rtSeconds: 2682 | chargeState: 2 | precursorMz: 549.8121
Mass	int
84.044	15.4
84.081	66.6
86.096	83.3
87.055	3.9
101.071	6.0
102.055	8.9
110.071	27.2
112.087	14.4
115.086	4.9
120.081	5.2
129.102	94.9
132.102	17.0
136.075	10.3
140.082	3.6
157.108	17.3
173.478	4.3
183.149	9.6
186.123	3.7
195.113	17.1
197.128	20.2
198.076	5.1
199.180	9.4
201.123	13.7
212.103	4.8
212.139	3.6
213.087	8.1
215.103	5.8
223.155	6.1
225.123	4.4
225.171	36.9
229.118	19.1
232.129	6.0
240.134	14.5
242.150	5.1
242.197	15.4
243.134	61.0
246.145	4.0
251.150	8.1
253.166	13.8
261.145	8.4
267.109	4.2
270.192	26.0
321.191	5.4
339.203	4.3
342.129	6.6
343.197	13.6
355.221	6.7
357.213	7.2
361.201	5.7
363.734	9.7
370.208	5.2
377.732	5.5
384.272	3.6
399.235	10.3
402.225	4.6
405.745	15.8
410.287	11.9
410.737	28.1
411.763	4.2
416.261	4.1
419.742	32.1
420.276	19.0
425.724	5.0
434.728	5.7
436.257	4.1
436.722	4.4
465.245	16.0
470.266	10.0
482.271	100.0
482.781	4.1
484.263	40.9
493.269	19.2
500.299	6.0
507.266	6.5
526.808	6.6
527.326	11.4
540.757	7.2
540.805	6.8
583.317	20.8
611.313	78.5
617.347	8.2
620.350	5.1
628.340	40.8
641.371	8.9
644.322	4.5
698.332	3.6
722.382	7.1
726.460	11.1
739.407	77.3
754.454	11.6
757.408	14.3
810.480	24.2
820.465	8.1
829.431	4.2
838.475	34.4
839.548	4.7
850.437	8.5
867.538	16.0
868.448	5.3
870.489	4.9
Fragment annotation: 132.102 y1 +L, 261.145 y2 +E, 617.347 y5 +EKV, 829.431 y7 +PD, 270.192 b2 +RL, 482.271 b4 +PD, 611.313 b5 +E, 739.407 b6 +K, 370.208 b6++, 838.475 b7 +V, 419.742 b7++, 484.263 b8++ +E, 243.134 y2-H2O, 253.166 b2-NH3, 465.245 b4-NH3, 722.382 b6-NH3, 361.201 b6-H2O++, 820.465 b7-H2O, 410.737 b7-H2O++, 242.197 a2, 583.317 a5, 810.480 a7, 540.805 precursor-H2O++, 201.123 int VE-CO, 213.087 int PD, 229.118 int VE, 339.203 int EKV-H2O, 342.129 int PDE, 357.213 int EKV, 698.332 int PDEKVE, 84.044 immonium E-H2O, 84.081 immonium K-NH3, 86.096 immonium L/I, 102.055 immonium E, 112.087 immonium R-NH3
Sequences that fit:
#1 RLPDEKVEL (prob. 99%)
Modified residues: none | Share of listed intensity explained: 56% | From protein: Pericentriolar material 1 protein (PCM1, Q15154) | Protein positions: 388-396 | Organism: Homo sapiens

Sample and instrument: The sample analysed here came from Homo sapiens. Conditions of this sample: run type: fraction series; strain: SK-N-MC expressing HLA-A*02:01; material: cells; health: Ewing sarcoma; treatment: interferon gamma; dose: 100 IU/mL; time: 24 h; extract: HLA class I peptides (bb7.2 immunoprecipitation); fraction: 8. Was there a digestion step? No, the peptides were measured without protease treatment. Setup: Orbitrap Fusion, HCD.